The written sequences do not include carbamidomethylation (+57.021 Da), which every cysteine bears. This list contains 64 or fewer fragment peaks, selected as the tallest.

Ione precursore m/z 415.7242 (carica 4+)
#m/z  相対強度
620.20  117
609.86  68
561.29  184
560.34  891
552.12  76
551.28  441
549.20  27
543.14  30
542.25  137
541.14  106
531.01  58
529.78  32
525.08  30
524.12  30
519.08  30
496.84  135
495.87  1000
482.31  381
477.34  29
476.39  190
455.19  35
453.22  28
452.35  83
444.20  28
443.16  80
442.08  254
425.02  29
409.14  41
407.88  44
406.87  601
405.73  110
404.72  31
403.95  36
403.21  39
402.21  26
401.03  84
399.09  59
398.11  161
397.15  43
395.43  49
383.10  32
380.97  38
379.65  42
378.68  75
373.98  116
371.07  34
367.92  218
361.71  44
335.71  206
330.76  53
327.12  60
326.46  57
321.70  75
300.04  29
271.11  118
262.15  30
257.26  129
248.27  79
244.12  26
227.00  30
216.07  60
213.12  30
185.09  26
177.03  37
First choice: SKPEVESFVHIYPK - 99%
Elemental formula: C78H118N18O22
Explained intensity: 58%
Backbone bonds with an ion: 6 of 13
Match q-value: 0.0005
Ions assigned: {"216.07": "b2", "244.12": "y2", "271.11": "b5(2+)", "335.71": "b6(2+)", "373.98": "y9(3+)", "406.87": "y3 or y10(3+)", "442.08": "b4", "443.16": "b4 isotope", "452.35": "y7(2+)", "482.31": "y12(3+)", "495.87": "y8(2+)", "541.14": "b5", "551.28": "y9-18(2+)", "560.34": "y9(2+)"}

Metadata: The sample was sourced from Ceratopteris richardii. Recorded for this sample: run type: fraction series; material: frond extract; extract: native extract, size exclusion chromatography. The protein sample was treated with trypsin for digestion. Instrument of acquisition: Orbitrap Fusion. Fragment masses are of low resolution, good to about 0.5 m/z.